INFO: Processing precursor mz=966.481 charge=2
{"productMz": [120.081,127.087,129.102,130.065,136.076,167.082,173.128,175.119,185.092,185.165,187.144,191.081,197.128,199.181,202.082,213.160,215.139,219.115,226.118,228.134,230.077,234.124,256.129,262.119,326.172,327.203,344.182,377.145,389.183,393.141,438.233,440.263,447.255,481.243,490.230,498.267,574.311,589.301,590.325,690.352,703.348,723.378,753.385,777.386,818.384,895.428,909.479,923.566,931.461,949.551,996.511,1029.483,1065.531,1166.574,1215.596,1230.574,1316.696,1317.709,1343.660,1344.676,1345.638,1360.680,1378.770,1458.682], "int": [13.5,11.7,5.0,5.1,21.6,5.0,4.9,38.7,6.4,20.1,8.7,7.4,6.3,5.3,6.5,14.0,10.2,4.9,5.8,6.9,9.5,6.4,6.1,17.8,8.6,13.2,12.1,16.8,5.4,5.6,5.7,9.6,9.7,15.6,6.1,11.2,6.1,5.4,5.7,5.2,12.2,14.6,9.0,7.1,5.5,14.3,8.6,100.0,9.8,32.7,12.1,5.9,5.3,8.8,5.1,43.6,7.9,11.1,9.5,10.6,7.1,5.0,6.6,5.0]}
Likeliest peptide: VINFDLPSDIDEYVHR
ID confidence: very high
PTMs: none | Formula: C87H130N22O28 | Monoisotopic mass: 1930.9425 Da | Explained intensity: 33% | Backbone bonds with an ion: 10 of 15 | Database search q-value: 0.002 | Stretches of unproven order: V1-I2, P7-D9, Y13-H15
Assigned peaks: imm. F = 120.081 | imm. Y = 136.076 | y1 = 175.119 | a2 = 185.165 | b2 = 213.160 | DLP internal = 326.172 | b3 = 327.203 | NFD internal = 377.145 | INFD internal = 490.230 | y4 = 574.311 | b5 = 589.301 | y5 = 703.348 | y6 = 818.384 | y7 = 931.461 | y10 = 1230.574 | y11 = 1343.660 | y12 = 1458.682

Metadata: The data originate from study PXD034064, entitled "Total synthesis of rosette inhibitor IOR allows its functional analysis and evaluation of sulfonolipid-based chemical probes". The study examines the function and protein binding partners of the bacterial sulfonolipid IOR-1A, an inhibitor of rosette formation in the choanoflagellate Salpingoeca rosetta. Synthetic photoaffinity IOR probes were applied to live cells or lysates of S. rosetta and of the bacteria Algoriphagus machipongonensis and Echinicola pacifica. After UV crosslinking, probe-bound proteins were enriched and identified by chemical proteomics. The protease used was trypsin.